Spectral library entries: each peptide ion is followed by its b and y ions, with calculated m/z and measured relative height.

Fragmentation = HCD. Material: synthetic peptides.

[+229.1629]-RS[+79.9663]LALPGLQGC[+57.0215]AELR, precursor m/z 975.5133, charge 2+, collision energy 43
175.12 98 y1
288.20 100 y2
386.27 55 b1
417.25 9 y3
488.28 9 y4
502.78 2 b7(2+)
550.78 2 y10(2+)
648.31 3 y5
705.33 12 y6
737.39 6 b4
833.39 5 y7
850.47 4 b5
946.48 4 y8
1003.50 4 y9
1100.55 47 y10
1213.64 11 y11
1284.67 10 y12
1397.76 10 y13

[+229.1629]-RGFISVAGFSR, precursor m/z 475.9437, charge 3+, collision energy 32
175.12 28 y1
193.64 3 b1(2+)
222.15 5 b2(2+)
262.15 3 y2
269.14 1 y5(2+)
295.68 7 b3(2+)
352.23 6 b4(2+)
395.74 30 b5(2+)
409.22 6 y3
445.28 23 b6(2+)
466.24 51 y4
480.80 24 b7(2+)
509.31 50 b8(2+)
537.28 100 y5
582.84 18 b9(2+)
590.36 6 b3
626.36 19 b10(2+)
636.35 41 y6
703.45 7 b4
723.38 50 y7
790.48 13 b5
836.46 5 y8
889.55 5 b6
983.53 4 y9
1017.60 16 b8
1040.55 4 y10

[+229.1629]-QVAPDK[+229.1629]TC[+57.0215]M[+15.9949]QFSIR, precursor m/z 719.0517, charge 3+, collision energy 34
120.08 12 imm F
175.12 82 y1
288.20 12 y2
358.23 100 b1
375.24 6 y3
457.30 71 b2
522.30 12 y4
528.33 76 b3
549.34 29 b6(2+)
599.86 29 b7(2+)
650.36 41 y5
679.88 29 b8(2+)
708.37 65 y9(2+)
740.41 82 b5
753.40 6 b9(2+)
814.41 18 y11(2+)
817.43 12 b10(2+)
849.93 12 y12(2+)
890.96 6 b11(2+)
899.46 6 y13(2+)
934.48 6 b12(2+)

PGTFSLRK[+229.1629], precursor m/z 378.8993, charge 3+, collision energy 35
155.08 17 b2
256.13 4 b3
266.69 2 y2(2+)
323.23 4 y3(2+)
366.75 7 y4(2+)
376.28 39 y1
440.28 12 y5(2+)
490.81 18 y6(2+)
519.32 100 y7(2+)
532.38 1 y2
732.49 2 y4

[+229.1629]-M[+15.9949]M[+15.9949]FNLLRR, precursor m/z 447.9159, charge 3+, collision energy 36
166.11 3 y2(2+)
175.12 100 y1
222.66 7 y3(2+)
279.20 17 y4(2+)
331.22 11 y2
336.22 7 y5(2+)
377.21 21 b1
409.75 20 y6(2+)
444.30 16 y3
483.27 9 y7(2+)
524.24 8 b2
557.39 6 y4
671.31 1 b3
671.43 4 y5
785.35 1 b4
818.50 1 y6

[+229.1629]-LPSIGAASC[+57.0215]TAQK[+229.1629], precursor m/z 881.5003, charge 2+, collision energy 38
343.25 100 b1
376.28 40 y1
440.31 4 b2
504.33 22 y2
527.34 15 b3
575.37 17 y3
640.42 8 b4
676.42 13 y4
697.44 8 b5
710.38 5 y12(2+)
768.48 6 b6
836.45 10 y5
839.52 5 b7
923.48 19 y6
926.55 3 b8
994.52 12 y7
1065.56 5 y8
1086.58 2 b9
1122.58 17 y9
1187.63 2 b10
1235.66 3 y10
1322.69 3 y11
1386.72 1 b12
1419.75 27 y12

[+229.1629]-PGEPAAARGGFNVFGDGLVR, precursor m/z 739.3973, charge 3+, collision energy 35
175.12 56 y1
274.19 3 y2
384.24 6 b2
444.29 100 y4
490.28 15 b8(2+)
513.29 39 b3
547.30 3 b10(2+)
559.32 4 y5
616.34 11 y6
620.84 4 b11(2+)
677.86 20 b12(2+)
681.38 15 b5
727.39 26 b13(2+)
732.89 4 y14(2+)
752.41 16 b6
763.41 24 y7
800.93 9 b14(2+)
823.45 13 b7
852.45 51 y17(2+)
862.48 11 y8
886.95 88 b16(2+)
915.46 40 b17(2+)
945.48 11 y19(2+)
972.00 30 b18(2+)
976.52 11 y9
1021.54 35 b19(2+)
1180.61 6 y11
1237.63 20 y12

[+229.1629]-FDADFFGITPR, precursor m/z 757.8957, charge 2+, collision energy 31
175.12 100 y1
272.17 52 y2
373.22 7 y3
377.24 30 b1
492.27 81 b2
543.32 15 y5
563.30 9 b3
678.33 100 b4
690.39 6 y6
825.40 23 b5
837.46 100 y7
952.49 9 y8
972.47 15 b6
1023.53 43 y9
1029.49 47 b7
1138.55 21 y10
1142.57 11 b8
1243.62 11 b9
1340.67 14 b10